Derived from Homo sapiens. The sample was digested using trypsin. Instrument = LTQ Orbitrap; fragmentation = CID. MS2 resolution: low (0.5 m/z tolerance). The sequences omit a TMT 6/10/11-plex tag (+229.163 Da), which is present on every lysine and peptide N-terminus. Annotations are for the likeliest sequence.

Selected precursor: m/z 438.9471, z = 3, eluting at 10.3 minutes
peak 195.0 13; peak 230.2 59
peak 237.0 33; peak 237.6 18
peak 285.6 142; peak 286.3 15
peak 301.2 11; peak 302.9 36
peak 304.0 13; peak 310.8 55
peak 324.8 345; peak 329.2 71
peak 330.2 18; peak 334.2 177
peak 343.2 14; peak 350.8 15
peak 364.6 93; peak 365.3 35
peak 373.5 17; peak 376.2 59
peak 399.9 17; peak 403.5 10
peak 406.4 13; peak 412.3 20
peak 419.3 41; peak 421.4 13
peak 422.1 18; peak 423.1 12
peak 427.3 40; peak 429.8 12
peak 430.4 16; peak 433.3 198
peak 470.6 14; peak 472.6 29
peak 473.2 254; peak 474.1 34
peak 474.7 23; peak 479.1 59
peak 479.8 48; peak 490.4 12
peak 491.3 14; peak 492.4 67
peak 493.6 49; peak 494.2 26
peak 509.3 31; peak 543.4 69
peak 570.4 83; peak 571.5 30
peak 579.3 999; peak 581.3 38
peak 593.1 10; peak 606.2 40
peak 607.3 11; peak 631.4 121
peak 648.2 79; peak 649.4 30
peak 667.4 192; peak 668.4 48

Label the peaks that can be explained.
285.6 y3^2 | 324.8 b3^2 | 329.2 b1 | 334.2 y4^2 | 364.6 b4-NH3^2 or b4-H2O^2 | 376.2 y1 | 412.3 y5^2 | 433.3 precursor-H2O^3 | 473.2 y2 | 474.1 y2 13C | 492.4 b2 | 570.4 y3 | 571.5 y3 13C | 631.4 b3-NH3 | 667.4 y4 | 668.4 y4 13C

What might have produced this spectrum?
VYRPPPK, probability 99%

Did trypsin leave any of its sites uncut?
None.

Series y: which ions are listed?
y1, y2, y3, y4 and y5.

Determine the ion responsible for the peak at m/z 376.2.
The peak at m/z 376.2 is assigned to y1, which represents the last residue (K), charge 1+.

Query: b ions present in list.
b1, b2 and b3.